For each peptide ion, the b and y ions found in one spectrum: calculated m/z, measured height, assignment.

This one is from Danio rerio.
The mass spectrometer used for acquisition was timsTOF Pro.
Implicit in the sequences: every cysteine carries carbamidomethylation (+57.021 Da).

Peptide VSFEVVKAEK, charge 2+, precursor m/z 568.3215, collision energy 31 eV
* 276.155 <24> y2+
* 334.176 <16> b3+
* 347.193 <23> y3+
* 463.219 <35> b4+
* 475.287 <51> y4+
* 562.287 <68> b5+
* 574.356 <100> y5+
* 661.356 <10> b6+
* 673.424 <91> y6+
* 802.467 <48> y7+
* 860.488 <10> b8+
* 949.535 <21> y8+
* 989.530 <4> b9+
* 1036.567 <19> y9+

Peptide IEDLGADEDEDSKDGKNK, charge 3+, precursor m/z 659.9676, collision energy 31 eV
* 358.161 <100> b3+
* 561.299 <33> y5+
* 689.394 <58> y6+
* 690.300 <61> y12++
* 810.871 <44> y15++
* 868.384 <32> y16++
* 932.906 <24> y17++
* 1020.496 <11> y9+
* 1135.523 <50> y10+

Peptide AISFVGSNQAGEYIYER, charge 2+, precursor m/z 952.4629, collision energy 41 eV
* 272.160 <93> b3+
* 304.162 <61> y2+
* 419.229 <14> b4+
* 467.225 <12> y3+
* 518.297 <43> b5+
* 575.319 <51> b6+
* 580.309 <14> y4+
* 662.351 <100> b7+
* 743.372 <30> y5+
* 872.415 <47> y6+
* 904.452 <57> b9+
* 929.436 <12> y7+
* 975.489 <18> b10+
* 1000.473 <34> y8+
* 1128.532 <57> y9+
* 1161.553 <12> b12+
* 1386.628 <14> y12+
* 1632.765 <28> y14+

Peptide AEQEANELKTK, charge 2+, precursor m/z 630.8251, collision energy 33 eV
* 376.255 <100> y3+
* 458.188 <73> b4+
* 618.382 <75> y5+
* 732.425 <27> y6+
* 772.311 <69> b7+
* 1060.563 <24> y9+

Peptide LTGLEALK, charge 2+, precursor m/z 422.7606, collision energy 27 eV
* 215.139 <19> b2+
* 260.197 <50> y2+
* 272.160 <30> b3+
* 331.234 <50> y3+
* 385.245 <17> b4+
* 460.277 <43> y4+
* 573.361 <36> y5+
* 585.324 <23> b6+
* 630.382 <69> y6+
* 731.430 <100> y7+

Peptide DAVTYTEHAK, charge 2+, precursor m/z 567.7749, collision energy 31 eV
* 187.071 <2> b2+
* 218.150 <1> y2+
* 286.140 <2> b3+
* 355.209 <12> y3+
* 387.187 <7> b4+
* 484.251 <6> y4+
* 550.251 <1> b5+
* 585.299 <31> y5+
* 651.298 <1> b6+
* 748.362 <44> y6+
* 780.341 <1> b7+
* 849.410 <100> y7+
* 917.400 <2> b8+
* 948.479 <12> y8+
* 988.437 <1> b9+
* 1019.516 <1> y9+